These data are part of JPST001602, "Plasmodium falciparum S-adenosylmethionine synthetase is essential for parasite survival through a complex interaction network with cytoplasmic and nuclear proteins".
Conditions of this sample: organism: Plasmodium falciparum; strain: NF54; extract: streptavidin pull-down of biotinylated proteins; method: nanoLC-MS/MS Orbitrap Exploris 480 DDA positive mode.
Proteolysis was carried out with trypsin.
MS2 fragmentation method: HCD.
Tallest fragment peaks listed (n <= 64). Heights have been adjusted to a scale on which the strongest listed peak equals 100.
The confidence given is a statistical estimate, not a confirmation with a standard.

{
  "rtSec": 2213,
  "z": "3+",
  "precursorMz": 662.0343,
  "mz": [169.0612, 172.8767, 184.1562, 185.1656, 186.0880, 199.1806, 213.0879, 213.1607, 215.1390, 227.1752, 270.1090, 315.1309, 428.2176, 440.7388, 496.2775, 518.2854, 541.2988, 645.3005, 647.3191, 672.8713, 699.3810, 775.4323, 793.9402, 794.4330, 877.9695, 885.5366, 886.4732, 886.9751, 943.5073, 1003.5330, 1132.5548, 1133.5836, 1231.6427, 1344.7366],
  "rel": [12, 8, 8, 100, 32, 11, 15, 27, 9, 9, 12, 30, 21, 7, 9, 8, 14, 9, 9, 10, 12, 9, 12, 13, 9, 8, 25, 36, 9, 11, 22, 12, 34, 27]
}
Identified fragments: 185.1656 is a(2), 186.0880 is internal GQ, 199.1806 is internal II-CO, 213.1607 is b(2), 227.1752 is internal II, 315.1309 is internal GQE, 428.2176 is internal IGQE, 518.2854 is y(4), 647.3191 is y(5), 672.8713 is y(11)++, 775.4323 is y(6), 793.9402 is y(13)++, 877.9695 is y(15)-NH3++, 886.4732 is y(15)++, 886.9751 is y(15)++ iso1, 1003.5330 is y(8), 1132.5548 is y(9), 1231.6427 is y(10), 1344.7366 is y(11)
Interpretation: VIGQEIIVEEVKEEIEK
Reliability: near certain
PTMs: none
Theoretical neutral mass: 1983.0776 Da
Precursor error: +1.8 ppm
Intensity explained: 74%
Cleavages seen: 9 of 16
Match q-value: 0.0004
Stretches of unproven order: V1-I2, G3-Q4, E5-I6, E10-V11, E14-K17